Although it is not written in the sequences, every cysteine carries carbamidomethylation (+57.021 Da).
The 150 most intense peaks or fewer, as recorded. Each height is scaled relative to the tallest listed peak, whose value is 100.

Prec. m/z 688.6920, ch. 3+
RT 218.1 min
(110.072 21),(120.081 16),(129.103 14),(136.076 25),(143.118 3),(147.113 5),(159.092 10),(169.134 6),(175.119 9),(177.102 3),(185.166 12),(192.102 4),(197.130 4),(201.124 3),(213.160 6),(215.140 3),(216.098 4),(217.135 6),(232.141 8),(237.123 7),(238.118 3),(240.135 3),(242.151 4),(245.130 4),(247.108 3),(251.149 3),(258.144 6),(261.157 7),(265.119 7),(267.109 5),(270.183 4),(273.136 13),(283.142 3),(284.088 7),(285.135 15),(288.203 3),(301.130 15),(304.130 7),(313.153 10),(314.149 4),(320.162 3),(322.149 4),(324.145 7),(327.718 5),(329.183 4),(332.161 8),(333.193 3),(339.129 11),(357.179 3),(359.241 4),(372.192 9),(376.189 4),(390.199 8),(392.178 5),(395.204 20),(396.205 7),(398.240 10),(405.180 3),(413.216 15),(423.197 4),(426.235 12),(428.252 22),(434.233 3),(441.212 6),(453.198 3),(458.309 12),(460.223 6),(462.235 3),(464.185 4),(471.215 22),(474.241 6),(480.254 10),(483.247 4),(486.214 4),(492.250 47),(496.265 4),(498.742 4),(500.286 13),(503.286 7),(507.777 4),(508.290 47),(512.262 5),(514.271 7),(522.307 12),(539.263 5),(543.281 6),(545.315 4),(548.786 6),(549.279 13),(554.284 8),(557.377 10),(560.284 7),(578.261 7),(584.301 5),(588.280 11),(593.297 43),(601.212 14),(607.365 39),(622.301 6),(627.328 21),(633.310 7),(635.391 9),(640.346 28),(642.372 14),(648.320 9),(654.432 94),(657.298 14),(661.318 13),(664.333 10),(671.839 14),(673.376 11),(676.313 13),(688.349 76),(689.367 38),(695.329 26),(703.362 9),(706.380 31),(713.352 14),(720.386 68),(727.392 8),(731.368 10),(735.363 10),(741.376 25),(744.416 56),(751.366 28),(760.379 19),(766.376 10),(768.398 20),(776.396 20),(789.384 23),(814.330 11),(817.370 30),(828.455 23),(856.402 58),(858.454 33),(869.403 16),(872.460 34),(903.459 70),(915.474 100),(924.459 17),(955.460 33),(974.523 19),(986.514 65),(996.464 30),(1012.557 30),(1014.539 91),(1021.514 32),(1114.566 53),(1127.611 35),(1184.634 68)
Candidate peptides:
#1 GVYTGFPSAGIVFQHLENK [0.99]
Formula: C96H142N24O27
Calculated mass: 2063.0476 Da
Precursor error: +3.2 ppm
Species: Toxoplasma gondii
Measured neutral mass: 2063.054 Da
Stretches of unproven order: G1-Y3, T4-F6, P7-A9
Fragment matches:
mz,ion
110.07,immonium H
120.08,immonium F
129.10,a2
136.08,immonium Y
147.11,y1
216.10,internal-SAG
242.15,internal-AGI
261.16,y2
270.18,internal-GIV
313.15,internal-PSAG
314.15,internal-FPS-18
320.16,b3
329.18,internal-SAGI
332.16,internal-FPS
357.18,internal-LEN
372.19,y3-18
376.19,y6-17^2+
390.20,y3
426.24,internal-PSAGI
460.22,b5-18
503.29,y4
507.78,y8^2+
512.26,internal-VFQH
640.35,y5
720.39,y13^2+
751.37,y6-17
768.40,y6
915.47,y7
1014.54,y8
1127.61,y9
1184.63,y10

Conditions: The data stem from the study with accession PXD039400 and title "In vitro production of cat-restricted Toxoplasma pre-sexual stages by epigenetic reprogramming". The study's record names Homo sapiens and Toxoplasma gondii RH. Proteins were proteolysed with trypsin. Tandem mass spectra were obtained on Q Exactive HF.